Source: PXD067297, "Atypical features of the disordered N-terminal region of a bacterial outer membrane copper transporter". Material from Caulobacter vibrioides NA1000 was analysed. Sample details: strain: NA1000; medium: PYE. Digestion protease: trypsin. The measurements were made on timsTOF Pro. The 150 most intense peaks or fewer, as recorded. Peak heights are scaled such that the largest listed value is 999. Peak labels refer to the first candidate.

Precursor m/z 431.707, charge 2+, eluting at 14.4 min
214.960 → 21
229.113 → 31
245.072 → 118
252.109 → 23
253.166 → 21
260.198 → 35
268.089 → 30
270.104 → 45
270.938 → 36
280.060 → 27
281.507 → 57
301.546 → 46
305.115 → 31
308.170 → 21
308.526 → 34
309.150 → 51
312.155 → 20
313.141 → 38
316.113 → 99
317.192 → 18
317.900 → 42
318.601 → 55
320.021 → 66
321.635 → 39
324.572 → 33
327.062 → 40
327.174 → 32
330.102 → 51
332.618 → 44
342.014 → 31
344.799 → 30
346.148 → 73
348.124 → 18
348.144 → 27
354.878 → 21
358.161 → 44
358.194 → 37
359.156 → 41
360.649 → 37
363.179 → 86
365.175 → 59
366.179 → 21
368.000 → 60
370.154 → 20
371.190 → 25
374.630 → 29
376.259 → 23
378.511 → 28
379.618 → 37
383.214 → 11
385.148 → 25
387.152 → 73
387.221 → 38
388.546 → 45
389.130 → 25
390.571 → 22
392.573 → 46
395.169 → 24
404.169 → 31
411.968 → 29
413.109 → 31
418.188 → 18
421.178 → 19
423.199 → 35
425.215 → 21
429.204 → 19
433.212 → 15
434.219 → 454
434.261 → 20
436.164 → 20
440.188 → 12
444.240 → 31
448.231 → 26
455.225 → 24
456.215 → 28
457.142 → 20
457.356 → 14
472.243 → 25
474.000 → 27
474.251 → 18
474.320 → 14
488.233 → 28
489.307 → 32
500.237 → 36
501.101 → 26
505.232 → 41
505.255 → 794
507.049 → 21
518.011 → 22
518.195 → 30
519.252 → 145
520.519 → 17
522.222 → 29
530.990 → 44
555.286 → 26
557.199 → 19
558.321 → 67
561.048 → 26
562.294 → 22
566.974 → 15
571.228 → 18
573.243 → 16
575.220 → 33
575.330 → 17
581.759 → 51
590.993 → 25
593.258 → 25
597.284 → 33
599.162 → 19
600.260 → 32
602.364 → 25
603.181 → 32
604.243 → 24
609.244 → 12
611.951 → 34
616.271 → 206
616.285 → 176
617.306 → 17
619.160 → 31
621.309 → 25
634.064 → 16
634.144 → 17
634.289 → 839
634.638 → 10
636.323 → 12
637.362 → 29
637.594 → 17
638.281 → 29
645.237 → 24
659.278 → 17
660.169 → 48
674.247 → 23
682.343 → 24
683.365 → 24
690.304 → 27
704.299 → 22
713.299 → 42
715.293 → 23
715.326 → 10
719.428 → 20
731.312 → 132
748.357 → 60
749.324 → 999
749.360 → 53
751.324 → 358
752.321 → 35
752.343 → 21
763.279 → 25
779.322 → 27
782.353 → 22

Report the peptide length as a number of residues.
The peptide is 8 residues long.

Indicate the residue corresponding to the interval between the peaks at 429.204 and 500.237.
The peaks are 71.033 apart, matching alanine (A) with residue mass 71.037.

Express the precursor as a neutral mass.
861.399 Da, which is the difference m/z − 1.00728 multiplied by 2.

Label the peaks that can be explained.
363.18 → y_3 +MGR
434.22 → y_4 +A
505.26 → y_5 +A
634.29 → y_6 +E
749.32 → y_7 +D
358.16 → b_3 +IDE
429.20 → b_4 +A
500.24 → b_5 +A
488.23 → y_5-NH3
616.29 → y_6-H2O
731.31 → y_7-H2O
472.24 → a_5
423.20 → precursor-NH3++
316.11 → int DEA
387.15 → int DEAA

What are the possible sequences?
IDEAAMGR
Reliability: very strong
Could also be: none close

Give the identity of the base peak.
m/z 749.324 is labelled y_7, which refers to the last 7 residues (DEAAMGR), charge 1+.

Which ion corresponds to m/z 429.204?
You are looking at b_4 at m/z 429.204, which corresponds to the first 4 residues (IDEA), charge 1+.

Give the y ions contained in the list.
y3, y4, y5, y6 and y7.

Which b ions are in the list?
b3, b4 and b5.